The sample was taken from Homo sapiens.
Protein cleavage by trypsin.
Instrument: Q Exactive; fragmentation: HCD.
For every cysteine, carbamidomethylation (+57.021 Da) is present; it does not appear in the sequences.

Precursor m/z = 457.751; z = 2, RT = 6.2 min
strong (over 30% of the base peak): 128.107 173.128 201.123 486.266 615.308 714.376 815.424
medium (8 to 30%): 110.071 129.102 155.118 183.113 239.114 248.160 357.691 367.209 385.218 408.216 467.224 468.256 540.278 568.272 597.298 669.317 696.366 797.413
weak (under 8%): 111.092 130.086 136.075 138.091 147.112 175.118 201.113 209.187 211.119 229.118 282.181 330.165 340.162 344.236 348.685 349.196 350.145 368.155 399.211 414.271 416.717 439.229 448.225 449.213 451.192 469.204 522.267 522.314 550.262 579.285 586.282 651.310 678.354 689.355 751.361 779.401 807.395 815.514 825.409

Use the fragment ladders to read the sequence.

From precursor m/z 457.751 and charge 2+, the neutral mass comes to 913.487 Da.

Stepping through the y ions from the C-terminus, beginning from water plus a proton (19.018):
y1 147.112: +128.094 = K
y2 248.160: +101.048 = T
y3 385.218: +137.058 = H
y4 486.266: +101.048 = T
y5 615.308: +129.042 = E
y6 714.376: +99.068 = V
y7 815.424: +101.048 = T
MH+ - last y ion: 99.07 = V

So the match is VTVETHTK, and its mass works out to 913.487 Da.

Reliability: near certain
Explained peaks: 110.071 (imm(H)), 129.102 (y(1)-18), 130.086 (y(1)-17), 147.112 (y(1)), 173.128 (a(2)), 183.113 (b(2)-18), 201.123 (b(2)), 211.119 (internal TH-28), 229.118 (internal VE), 239.114 (internal TH), 248.160 (y(2)), 282.181 (b(3)-18), 330.165 (internal TVE), 340.162 (internal THT), 348.685 (y(6)-18^2), 350.145 (internal ETH-18), 357.691 (y(6)^2), 367.209 (y(3)-18), 368.155 (internal ETH), 385.218 (y(3)), 399.211 (y(7)-18^2), 408.216 (y(7)^2), 467.224 (internal VETH), 468.256 (y(4)-18), 469.204 (internal ETHT), 486.266 (y(4)), 597.298 (y(5)-18), 615.308 (y(5)), 696.366 (y(6)-18), 714.376 (y(6)), 797.413 (y(7)-18), 815.424 (y(7))